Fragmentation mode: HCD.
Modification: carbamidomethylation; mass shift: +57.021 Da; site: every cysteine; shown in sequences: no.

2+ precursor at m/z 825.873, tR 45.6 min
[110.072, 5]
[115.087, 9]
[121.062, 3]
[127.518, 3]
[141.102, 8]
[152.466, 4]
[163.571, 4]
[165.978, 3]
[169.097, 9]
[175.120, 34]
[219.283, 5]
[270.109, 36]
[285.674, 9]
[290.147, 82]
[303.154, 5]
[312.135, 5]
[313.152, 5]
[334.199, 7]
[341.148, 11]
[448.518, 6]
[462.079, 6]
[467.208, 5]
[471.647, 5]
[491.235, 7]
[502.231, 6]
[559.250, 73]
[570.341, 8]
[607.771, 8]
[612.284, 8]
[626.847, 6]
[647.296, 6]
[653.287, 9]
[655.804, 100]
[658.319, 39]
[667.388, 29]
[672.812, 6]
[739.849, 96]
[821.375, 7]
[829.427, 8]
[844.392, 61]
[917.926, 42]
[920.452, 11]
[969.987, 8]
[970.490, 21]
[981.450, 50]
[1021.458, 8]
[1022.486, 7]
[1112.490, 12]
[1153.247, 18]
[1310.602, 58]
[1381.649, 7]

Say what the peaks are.
ion	m/z
y1 +R	175.120
y2 +D	290.147
y4 +PD	502.231
y5 +G	559.250
y6 +V	658.319
y7 +W	844.392
y8 +H	981.450
y8^2	491.235
y9 +M	1112.490
y11 +PT	1310.602
y11^2	655.804
y12 +A	1381.649
y13^2 +P	739.849
b3 +GDP	270.109
b4 +A	341.148
y11-17^2	647.296
a4	313.152
int. PA-28	141.102
int. PA	169.097
int. PTMH	467.208
int. PTMHW	653.287
imm H	110.072

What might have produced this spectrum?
{"GDPAPTMHWVGPDDR": "confident"}